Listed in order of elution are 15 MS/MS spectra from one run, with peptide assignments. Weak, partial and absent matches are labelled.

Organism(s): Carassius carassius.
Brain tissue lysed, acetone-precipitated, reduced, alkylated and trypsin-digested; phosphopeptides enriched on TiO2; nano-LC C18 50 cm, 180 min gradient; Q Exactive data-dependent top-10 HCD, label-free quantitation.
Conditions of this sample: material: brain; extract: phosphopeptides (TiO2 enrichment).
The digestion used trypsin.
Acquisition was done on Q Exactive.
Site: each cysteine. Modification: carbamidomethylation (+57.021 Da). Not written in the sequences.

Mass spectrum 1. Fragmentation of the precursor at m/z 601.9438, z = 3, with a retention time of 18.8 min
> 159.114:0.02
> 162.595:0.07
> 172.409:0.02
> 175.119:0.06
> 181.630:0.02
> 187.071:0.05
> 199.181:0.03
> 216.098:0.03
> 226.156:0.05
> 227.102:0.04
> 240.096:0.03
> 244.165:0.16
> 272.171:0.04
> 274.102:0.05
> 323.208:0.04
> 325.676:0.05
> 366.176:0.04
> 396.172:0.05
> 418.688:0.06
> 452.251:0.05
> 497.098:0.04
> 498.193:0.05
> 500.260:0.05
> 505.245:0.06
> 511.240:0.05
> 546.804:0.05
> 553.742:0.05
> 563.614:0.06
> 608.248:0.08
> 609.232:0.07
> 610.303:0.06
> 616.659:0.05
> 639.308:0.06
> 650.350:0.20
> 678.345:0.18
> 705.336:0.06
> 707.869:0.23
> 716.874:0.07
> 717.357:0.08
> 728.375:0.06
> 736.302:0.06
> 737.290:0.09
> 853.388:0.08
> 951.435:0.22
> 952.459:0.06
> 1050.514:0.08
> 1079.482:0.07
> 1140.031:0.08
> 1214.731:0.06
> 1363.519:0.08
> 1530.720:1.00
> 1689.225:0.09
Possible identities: {"SGEPPKEPEVQQSS(ph)PK": "fairly high, 85%", "SGEPPKEPEVQQS(ph)SPK": "very low, 5%"}
The fragments leave the site open.
Assigned peaks (best match): 187.07 is internal GE, 216.10 is internal QS, 226.16 is y2-H2O, 227.10 is internal EP, 244.17 is y2, 274.10 is b3, 323.21 is internal PPK, 418.69 is y7-NH3²⁺, 452.25 is internal EPPK, 498.19 is y4, 608.25 is y5-H2O, 609.23 is y5-NH3, 678.35 is internal PPKEPE, 716.87 is y13-H3PO4²⁺, 736.30 is y6-H2O, 737.29 is y6-NH3, 853.39 is y7, 951.44 is b9, 1050.51 is b10, 1079.48 is y9, 1530.72 is y13

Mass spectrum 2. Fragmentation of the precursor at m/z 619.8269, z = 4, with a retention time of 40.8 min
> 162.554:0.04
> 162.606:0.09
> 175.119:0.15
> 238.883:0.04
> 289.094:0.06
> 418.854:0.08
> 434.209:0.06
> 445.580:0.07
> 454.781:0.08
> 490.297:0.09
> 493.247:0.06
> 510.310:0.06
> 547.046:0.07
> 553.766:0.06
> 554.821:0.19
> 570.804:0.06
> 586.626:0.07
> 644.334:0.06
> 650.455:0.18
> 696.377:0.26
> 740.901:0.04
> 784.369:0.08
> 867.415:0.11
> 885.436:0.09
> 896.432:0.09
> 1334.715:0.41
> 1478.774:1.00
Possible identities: {"NLHQSGFTLSGPEEAPVRPAGRR": "fairly high, 90%"}
Assigned peaks: 175.12 is y1, 434.21 is b8-H2O²⁺, 445.58 is y12³⁺, 454.78 is y8²⁺, 490.30 is y9²⁺, 493.25 is b4, 554.82 is y10²⁺, 696.38 is y13²⁺, 784.37 is b7, 867.42 is b8-H2O, 885.44 is b8, 1334.72 is y12, 1478.77 is y14

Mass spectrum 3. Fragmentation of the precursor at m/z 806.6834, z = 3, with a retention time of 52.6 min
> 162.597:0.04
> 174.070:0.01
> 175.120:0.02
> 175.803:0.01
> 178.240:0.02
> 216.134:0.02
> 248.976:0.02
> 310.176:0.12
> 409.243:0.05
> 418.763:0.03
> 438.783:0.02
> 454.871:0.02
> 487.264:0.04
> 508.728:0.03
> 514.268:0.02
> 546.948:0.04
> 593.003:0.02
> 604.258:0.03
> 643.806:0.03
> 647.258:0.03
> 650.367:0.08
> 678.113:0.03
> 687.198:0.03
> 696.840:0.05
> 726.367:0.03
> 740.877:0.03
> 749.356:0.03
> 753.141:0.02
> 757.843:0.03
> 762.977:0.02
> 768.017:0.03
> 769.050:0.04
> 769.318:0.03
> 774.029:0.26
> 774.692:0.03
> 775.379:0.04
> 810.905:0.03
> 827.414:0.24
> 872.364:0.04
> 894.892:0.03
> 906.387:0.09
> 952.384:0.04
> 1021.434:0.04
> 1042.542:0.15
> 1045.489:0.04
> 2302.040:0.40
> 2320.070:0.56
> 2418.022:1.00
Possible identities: {"LTYHS(ph)SSFEEDSKTTTDVYK": "very low, 30%", "LTYHSS(ph)SFEEDSKTTTDVYK": "very low, 25%", "LTYHSSS(ph)FEEDSKTTTDVYK": "very low, 20%"}
The fragments leave the site open.
Assigned peaks (best match): 310.18 is y2, 409.24 is y3, 643.81 is y11²⁺, 726.37 is y6, 774.03 is prec-H3PO4³⁺, 827.41 is y7, 952.38 is y16²⁺, 1042.54 is y9, 2418.02 is prec

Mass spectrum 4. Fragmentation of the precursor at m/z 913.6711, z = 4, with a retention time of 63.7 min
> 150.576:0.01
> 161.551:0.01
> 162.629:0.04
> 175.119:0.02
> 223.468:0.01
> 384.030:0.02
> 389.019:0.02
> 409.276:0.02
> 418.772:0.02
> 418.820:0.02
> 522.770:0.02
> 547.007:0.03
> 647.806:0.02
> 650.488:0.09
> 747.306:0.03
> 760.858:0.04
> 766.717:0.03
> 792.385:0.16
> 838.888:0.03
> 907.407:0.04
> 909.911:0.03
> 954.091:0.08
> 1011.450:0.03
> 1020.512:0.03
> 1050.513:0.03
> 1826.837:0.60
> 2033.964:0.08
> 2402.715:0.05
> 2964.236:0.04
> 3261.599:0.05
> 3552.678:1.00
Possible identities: {"GSYSSQHSHLGSELRPLQS(ph)PEHHIDPIYEDR": "low, 40%", "GSYSSQHS(ph)HLGSELRPLQSPEHHIDPIYEDR": "very low, 10%", "GSYSSQHSHLGS(ph)ELRPLQSPEHHIDPIYEDR": "very low, 5%"}
The fragments leave the site open.
Assigned peaks (best match): 175.12 is y1, 647.81 is y10²⁺, 747.31 is b7, 760.86 is y12²⁺, 792.39 is y6, 907.41 is y7, 954.09 is b25³⁺, 1020.51 is y8, 2033.96 is b19-H3PO4

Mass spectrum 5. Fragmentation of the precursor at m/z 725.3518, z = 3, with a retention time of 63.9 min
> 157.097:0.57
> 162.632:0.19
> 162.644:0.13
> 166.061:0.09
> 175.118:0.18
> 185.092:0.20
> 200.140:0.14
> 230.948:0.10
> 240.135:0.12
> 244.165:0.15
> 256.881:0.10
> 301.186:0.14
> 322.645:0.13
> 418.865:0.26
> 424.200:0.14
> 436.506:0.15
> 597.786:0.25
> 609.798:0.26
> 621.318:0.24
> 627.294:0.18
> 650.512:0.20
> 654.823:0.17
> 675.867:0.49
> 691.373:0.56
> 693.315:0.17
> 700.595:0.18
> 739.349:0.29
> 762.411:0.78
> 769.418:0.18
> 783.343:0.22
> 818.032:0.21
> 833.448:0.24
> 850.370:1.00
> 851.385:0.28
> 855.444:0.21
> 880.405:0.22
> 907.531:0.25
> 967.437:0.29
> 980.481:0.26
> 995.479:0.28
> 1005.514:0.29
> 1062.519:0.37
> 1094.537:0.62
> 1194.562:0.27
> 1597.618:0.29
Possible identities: {"SPPPKEDESLNIQNSLT(ph)PK": "medium, 75%", "SPPPKEDESLNIQNS(ph)LTPK": "very low, 15%"}
The fragments leave the site open.
Assigned peaks (best match): 157.10 is a2, 185.09 is b2, 244.17 is y2, 597.79 is b11²⁺, 769.42 is y7-H3PO4, 850.37 is y7-NH3, 880.41 is b8, 967.44 is b9, 980.48 is y8, 995.48 is y17²⁺, 1062.52 is b10-H2O, 1194.56 is b11

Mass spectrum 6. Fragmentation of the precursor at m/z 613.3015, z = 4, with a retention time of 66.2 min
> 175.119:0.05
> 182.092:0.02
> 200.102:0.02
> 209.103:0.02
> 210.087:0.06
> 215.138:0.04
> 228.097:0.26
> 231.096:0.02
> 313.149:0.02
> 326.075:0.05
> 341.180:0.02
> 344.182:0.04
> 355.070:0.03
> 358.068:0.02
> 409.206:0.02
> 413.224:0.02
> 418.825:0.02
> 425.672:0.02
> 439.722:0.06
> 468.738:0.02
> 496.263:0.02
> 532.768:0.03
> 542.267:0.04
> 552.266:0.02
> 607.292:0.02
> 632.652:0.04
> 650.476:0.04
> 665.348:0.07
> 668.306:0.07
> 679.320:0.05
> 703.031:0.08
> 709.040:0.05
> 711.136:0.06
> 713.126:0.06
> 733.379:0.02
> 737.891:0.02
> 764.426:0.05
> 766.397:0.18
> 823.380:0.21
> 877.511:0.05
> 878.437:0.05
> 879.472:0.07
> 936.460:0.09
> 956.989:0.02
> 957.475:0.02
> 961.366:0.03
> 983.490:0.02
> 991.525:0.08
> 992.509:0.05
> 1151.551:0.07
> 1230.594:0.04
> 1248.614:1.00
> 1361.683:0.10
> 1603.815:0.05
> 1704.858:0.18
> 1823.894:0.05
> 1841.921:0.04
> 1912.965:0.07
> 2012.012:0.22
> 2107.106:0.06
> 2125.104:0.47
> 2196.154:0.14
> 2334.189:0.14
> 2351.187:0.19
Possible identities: {"S(ph)SALVAHTELLPSQLGSHETHR": "low, 55%", "SS(ph)ALVAHTELLPSQLGSHETHR": "low, 45%"}
The fragments leave the site open.
Assigned peaks (best match): 175.12 is y1, 209.10 is internal AH, 228.10 is b3-H3PO4, 231.10 is internal TE, 313.15 is internal PSQ, 326.08 is b3, 341.18 is b4-H3PO4, 344.18 is internal TEL, 413.22 is y3, 439.72 is b9-H3PO4²⁺, 468.74 is y8²⁺, 496.26 is b10-H3PO4²⁺, 532.77 is y9²⁺, 542.27 is y4, 679.32 is y5, 709.04 is y19³⁺, 737.89 is y13²⁺, 823.38 is y7, 878.44 is b9-H3PO4, 936.46 is y8, 956.99 is y17²⁺, 991.53 is b10-H3PO4, 1151.55 is y10, 1230.59 is y11-H2O, 1248.61 is y11, 1361.68 is y12, 1603.82 is y14, 1704.86 is y15, 1823.89 is y16-H2O, 1841.92 is y16, 1912.97 is y17, 2012.01 is y18, 2107.11 is y19-H2O, 2125.10 is y19, 2196.15 is y20

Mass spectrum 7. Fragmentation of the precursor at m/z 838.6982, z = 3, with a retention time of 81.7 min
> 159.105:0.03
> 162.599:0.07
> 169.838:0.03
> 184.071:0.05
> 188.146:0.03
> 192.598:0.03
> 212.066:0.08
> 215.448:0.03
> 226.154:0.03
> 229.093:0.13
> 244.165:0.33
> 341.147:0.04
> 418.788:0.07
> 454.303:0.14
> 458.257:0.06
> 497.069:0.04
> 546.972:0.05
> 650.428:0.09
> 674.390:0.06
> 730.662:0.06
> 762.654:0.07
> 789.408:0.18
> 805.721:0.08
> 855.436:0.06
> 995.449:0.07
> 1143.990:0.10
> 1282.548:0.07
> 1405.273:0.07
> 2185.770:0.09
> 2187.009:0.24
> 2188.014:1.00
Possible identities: {"NNPENFS(ph)GEGKDLNEDGYPIPK": "low, 60%"}
Assigned peaks: 212.07 is b2-NH3, 226.15 is y2-H2O, 229.09 is b2, 244.17 is y2, 341.15 is internal NPE, 454.30 is y4, 674.39 is y6, 789.41 is y7, 2188.01 is y20-H3PO4

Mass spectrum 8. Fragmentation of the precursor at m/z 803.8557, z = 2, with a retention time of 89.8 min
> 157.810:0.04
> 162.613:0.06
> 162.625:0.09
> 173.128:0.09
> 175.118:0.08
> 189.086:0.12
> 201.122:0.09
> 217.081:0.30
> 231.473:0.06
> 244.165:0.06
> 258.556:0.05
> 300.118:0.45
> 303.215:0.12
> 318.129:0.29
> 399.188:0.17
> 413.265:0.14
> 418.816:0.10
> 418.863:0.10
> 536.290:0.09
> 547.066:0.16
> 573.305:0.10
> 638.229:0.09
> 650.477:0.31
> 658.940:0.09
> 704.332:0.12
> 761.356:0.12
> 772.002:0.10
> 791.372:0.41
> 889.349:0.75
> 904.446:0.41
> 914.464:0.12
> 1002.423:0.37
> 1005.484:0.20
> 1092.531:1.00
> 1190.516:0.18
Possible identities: {"SETVSTLSMSS(ph)LER": "low, 50%", "SETVSTLSMS(ph)SLER": "low, 45%"}
The fragments leave the site open.
Assigned peaks (best match): 173.13 is internal TV-CO, 175.12 is y1, 189.09 is a2, 201.12 is internal TV, 217.08 is b2, 300.12 is b3-H2O, 318.13 is b3, 399.19 is b4-H2O, 573.31 is y5-H3PO4, 704.33 is y6-H3PO4, 791.37 is y7-H3PO4, 889.35 is y7, 904.45 is y8-H3PO4, 1002.42 is y8, 1092.53 is y10-H3PO4, 1190.52 is y10

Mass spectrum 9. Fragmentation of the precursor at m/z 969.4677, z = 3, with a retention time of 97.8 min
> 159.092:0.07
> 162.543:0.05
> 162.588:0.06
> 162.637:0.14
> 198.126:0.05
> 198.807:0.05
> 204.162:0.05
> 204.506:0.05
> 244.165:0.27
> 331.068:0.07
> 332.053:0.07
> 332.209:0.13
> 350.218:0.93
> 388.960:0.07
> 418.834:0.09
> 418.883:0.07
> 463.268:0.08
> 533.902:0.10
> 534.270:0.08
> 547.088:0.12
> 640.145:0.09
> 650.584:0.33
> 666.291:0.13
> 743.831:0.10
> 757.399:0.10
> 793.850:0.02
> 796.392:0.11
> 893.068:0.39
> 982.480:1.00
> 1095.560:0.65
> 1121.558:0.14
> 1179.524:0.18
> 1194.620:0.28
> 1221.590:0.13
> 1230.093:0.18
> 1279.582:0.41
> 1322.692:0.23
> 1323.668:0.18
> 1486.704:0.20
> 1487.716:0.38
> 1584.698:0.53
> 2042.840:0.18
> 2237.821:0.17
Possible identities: {"LVHPDYAWIVQPSSGAAYERPGTS(ph)PK": "medium, 75%", "LVHPDYAWIVQPSSGAAYERPGT(ph)SPK": "very low, 15%"}
The fragments leave the site open.
Assigned peaks (best match): 159.09 is W immonium, 244.17 is y2, 332.21 is b3-H2O, 350.22 is b3, 534.27 is internal YAWI, 666.29 is y6, 796.39 is b7, 982.48 is b8, 1095.56 is b9, 1194.62 is b10, 1230.09 is y23-H3PO4²⁺, 1322.69 is b11, 1486.70 is y15-H3PO4, 1584.70 is y15

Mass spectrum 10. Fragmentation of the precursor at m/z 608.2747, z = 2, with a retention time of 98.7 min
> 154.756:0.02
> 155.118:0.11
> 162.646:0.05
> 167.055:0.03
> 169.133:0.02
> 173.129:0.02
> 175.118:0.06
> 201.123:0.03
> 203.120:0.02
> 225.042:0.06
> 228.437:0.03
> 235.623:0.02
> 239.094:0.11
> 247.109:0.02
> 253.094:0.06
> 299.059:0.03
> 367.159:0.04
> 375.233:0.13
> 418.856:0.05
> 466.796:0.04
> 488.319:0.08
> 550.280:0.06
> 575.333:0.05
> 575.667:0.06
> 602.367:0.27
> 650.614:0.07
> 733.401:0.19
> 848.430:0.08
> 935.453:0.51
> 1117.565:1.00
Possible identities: {"S(ph)ISDMNLSLR": "fairly high, 90%", "SIS(ph)DMNLSLR": "very low, 10%"}
The fragments leave the site open.
Assigned peaks (best match): 173.13 is internal IS-CO, 175.12 is y1, 201.12 is internal IS, 253.09 is a2, 375.23 is y3, 488.32 is y4, 602.37 is y5, 733.40 is y6, 848.43 is y7, 935.45 is y8

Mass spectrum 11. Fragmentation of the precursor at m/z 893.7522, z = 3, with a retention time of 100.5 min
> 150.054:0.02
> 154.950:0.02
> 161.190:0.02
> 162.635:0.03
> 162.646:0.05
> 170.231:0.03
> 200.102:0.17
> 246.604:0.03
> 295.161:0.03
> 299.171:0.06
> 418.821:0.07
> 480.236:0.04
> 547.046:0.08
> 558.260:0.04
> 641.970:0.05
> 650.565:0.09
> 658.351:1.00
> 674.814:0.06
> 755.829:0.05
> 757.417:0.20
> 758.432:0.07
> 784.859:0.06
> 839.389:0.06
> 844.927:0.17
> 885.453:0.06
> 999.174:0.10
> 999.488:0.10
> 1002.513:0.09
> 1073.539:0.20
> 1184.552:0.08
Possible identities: {"AQVDGSIGRS(ph)PTDEIANMVPAANASK": "medium, 70%", "AQVDGS(ph)IGRSPTDEIANMVPAANASK": "very low, 10%", "AQVDGSIGRSPT(ph)DEIANMVPAANASK": "very low, 10%"}
The fragments leave the site open.
Assigned peaks (best match): 200.10 is b2, 299.17 is b3, 658.35 is y7, 757.42 is y8, 1002.51 is y10, 1073.54 is y11

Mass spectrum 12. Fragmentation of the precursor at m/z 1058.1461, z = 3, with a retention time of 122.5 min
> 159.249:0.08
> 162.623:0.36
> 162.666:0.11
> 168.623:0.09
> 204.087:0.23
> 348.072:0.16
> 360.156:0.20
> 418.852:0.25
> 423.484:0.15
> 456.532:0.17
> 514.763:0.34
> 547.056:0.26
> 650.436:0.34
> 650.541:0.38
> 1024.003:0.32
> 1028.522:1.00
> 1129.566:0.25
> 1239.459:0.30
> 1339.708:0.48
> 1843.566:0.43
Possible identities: {"MDLASS(ph)PSQESPADIHSPLTPPVTADLCR": "very low, 30%", "MDLASSPSQESPADIHS(ph)PLTPPVTADLCR": "very low, 10%", "MDLAS(ph)SPSQESPADIHSPLTPPVTADLCR": "very low, 5%", "MDLASSPS(ph)QESPADIHSPLTPPVTADLCR": "very low, 5%"}
The fragments leave the site open.
Assigned peaks (best match): 360.16 is b3, 514.76 is y9²⁺, 1024.00 is y19²⁺, 1028.52 is y9, 1129.57 is y10, 1339.71 is y12

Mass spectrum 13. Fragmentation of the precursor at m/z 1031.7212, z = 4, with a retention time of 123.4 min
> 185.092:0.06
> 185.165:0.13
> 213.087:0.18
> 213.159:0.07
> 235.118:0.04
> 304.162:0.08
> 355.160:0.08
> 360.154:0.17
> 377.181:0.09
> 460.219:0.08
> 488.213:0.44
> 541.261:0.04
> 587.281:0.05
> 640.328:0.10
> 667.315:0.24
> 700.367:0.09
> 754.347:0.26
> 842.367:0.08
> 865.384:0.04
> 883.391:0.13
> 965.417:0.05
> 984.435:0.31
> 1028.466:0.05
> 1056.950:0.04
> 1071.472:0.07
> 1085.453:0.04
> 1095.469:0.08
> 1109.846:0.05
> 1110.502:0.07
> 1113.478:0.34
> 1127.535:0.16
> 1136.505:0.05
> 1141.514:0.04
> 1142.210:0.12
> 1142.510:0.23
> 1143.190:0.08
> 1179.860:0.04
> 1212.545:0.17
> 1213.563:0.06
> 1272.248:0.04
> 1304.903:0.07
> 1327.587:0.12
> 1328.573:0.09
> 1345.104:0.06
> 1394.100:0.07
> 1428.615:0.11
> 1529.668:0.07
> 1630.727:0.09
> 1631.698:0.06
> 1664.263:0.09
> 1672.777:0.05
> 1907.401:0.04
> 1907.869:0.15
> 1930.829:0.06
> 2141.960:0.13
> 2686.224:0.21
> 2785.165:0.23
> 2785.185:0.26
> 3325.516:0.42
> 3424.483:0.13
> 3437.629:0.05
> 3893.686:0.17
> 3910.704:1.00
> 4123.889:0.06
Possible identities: {"VLPDFQPAADSVVPHIES(ph)PDEGITTTDVETESPHEER": "medium, 80%", "VLPDFQPAADS(ph)VVPHIESPDEGITTTDVETESPHEER": "very low, 10%"}
The fragments leave the site open.
Assigned peaks (best match): 185.09 is internal SP, 185.17 is a2, 213.09 is internal PD, 213.16 is b2, 235.12 is internal PH, 304.16 is y2, 355.16 is internal PAAD, 360.15 is internal PDF, 488.21 is internal PDFQ, 541.26 is internal PAADSV, 667.32 is y5, 700.37 is b6, 754.35 is y6, 865.38 is y7-H2O, 883.39 is y7, 984.44 is y8, 1071.47 is y19²⁺, 1095.47 is y9-H2O, 1113.48 is y9, 1212.55 is y10, 1272.25 is y34³⁺, 1327.59 is y11, 1428.62 is y12, 1529.67 is y13, 1630.73 is y14, 1664.26 is y30²⁺, 1907.40 is y35-H3PO4²⁺, 1907.87 is y34²⁺, 2141.96 is y19, 2785.19 is y24, 3424.48 is y31, 3893.69 is y35-H2O, 4123.89 is prec

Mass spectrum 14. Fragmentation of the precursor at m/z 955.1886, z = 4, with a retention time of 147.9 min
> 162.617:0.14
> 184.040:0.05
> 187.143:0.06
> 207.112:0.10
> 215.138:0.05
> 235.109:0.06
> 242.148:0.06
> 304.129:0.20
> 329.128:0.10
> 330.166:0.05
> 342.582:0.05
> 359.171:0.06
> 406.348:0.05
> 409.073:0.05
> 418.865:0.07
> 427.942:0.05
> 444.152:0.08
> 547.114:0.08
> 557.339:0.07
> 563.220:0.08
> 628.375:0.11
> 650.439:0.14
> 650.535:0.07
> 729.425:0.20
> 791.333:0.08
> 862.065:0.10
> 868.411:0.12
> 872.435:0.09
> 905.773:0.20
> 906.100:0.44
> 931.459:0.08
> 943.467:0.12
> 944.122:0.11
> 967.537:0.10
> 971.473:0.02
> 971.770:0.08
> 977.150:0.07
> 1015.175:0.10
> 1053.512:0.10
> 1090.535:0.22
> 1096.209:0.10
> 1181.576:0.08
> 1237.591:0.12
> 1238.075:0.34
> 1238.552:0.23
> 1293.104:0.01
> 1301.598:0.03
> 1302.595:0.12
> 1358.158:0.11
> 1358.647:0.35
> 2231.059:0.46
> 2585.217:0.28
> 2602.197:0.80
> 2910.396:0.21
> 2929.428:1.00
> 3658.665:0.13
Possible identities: {"SFS(ph)MQDLTLIQNEYEQQLDRTDDTHTAATLPR": "medium, 80%", "S(ph)FSMQDLTLIQNEYEQQLDRTDDTHTAATLPR": "very low, 5%", "SFSMQDLT(ph)LIQNEYEQQLDRTDDTHTAATLPR": "very low, 5%"}
The fragments leave the site open.
Assigned peaks (best match): 187.14 is internal LT-CO, 207.11 is a2, 215.14 is internal LT, 235.11 is b2, 242.15 is internal IQ, 304.13 is b3-H3PO4, 330.17 is internal DLT, 557.34 is y5, 563.22 is b5-H3PO4, 628.38 is y6, 729.43 is y7, 791.33 is b7-H3PO4, 905.77 is y23³⁺, 906.10 is y23³⁺ M+1, 943.47 is y24³⁺, 967.54 is y9, 977.15 is y25³⁺, 1237.59 is y21²⁺, 1293.10 is y22-NH3²⁺, 1301.60 is y22²⁺, 1302.60 is b21-NH3²⁺, 1358.16 is y23²⁺, 2231.06 is y19, 2585.22 is y22-NH3, 2602.20 is y22, 2929.43 is y25

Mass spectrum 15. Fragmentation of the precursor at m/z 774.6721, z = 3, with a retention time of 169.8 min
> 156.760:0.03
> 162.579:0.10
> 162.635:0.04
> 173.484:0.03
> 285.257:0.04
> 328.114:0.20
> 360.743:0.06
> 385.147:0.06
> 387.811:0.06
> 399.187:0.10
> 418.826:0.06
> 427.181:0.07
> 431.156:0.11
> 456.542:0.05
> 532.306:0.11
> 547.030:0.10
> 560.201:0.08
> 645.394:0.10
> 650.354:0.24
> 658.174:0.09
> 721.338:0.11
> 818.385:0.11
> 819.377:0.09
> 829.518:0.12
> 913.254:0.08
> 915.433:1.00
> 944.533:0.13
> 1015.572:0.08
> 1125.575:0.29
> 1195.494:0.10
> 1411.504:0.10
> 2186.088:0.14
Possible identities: {"(pyro)-QSS(ph)YEIPDDVPLPPGWEMAK": "low, 45%", "(pyro)-QS(ph)SYEIPDDVPLPPGWEMAK": "low, 45%"}
The fragments leave the site open.
Assigned peaks (best match): 328.11 is internal PDD, 427.18 is internal PDDV, 431.16 is b4-H3PO4, 560.20 is b5-H3PO4, 658.17 is b5, 721.34 is y6, 818.39 is y7, 915.43 is y8, 1125.58 is y10